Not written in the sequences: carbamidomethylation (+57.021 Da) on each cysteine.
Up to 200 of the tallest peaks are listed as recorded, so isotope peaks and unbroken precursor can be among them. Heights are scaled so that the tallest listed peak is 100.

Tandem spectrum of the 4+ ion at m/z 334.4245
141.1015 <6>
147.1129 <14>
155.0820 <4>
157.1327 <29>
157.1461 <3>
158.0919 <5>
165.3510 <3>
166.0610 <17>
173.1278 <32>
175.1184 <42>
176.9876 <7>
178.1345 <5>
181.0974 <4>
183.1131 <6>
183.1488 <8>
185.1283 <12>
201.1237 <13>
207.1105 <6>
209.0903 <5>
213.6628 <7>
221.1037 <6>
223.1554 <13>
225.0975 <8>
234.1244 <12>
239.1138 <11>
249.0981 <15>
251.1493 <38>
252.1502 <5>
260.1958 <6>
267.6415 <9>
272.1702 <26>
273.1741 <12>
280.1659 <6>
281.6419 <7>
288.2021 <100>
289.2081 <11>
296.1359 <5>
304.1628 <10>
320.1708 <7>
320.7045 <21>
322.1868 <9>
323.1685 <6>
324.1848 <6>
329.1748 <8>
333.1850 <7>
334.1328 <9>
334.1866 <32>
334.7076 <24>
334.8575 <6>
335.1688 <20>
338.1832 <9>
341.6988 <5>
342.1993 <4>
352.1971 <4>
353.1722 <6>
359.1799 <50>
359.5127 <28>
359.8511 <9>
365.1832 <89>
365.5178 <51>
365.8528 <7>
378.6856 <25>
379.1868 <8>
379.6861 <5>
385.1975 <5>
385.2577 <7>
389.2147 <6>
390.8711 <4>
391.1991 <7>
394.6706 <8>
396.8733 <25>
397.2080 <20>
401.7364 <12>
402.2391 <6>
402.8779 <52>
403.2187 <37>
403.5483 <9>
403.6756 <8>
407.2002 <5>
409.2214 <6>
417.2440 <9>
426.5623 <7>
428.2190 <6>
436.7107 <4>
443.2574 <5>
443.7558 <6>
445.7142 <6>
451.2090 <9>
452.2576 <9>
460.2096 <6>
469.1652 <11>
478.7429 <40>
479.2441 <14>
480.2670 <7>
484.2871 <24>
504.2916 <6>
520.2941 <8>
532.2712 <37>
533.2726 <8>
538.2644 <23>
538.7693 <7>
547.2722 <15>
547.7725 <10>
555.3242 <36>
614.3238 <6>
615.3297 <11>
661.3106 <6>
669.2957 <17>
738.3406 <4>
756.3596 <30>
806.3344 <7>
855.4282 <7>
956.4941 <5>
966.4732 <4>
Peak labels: 175.1184: y1 +R, 288.2021: y2 +I, 532.2712: y4 +ED, 756.3596: y6 +SH, 378.6856: y6++, 855.4282: y7 +V, 428.2190: y7++, 478.7429: y8++ +T, 547.2722: y9++ +H, 365.1832: y9+++, 402.8779: y10+++ +L, 320.1708: y11++++ +A, 158.0919: y1-NH3, 538.2644: y9-H2O++, 322.1868: internal ALH, 334.1866: internal LHT-H2O, 338.1832: internal HTV, 352.1971: internal LHT, 469.1652: internal SHED, 289.2081: y2 isotope, 365.5178: y9+++ isotope, 365.8528: y9+++ 2nd isotope, 379.1868: y6++ isotope, 379.6861: y6++ 2nd isotope, 479.2441: y8++ isotope, 533.2726: y4 isotope, 538.7693: y9-H2O++ isotope, 547.7725: y9++ isotope
Sequences that fit:
#1 GALHTVSHEDIR, probability 99%
Elemental formula: C56H91N19O19 | Bonds covered: 9 of 11 | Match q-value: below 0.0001 | Precursor neutral mass: 1333.669 Da | Order not fixed by the main ion series: S7-H8, E9-D10

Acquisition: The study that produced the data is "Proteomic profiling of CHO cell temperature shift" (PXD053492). Source organism: Cricetulus griseus. The sample: strain: CHO-K1 (monoclonal antibody producing); material: cells; medium: SFM-II; treatment: 37 °C (no shift). Cleavage enzyme: trypsin. The spectra come from Orbitrap Eclipse, and fragmentation was by HCD.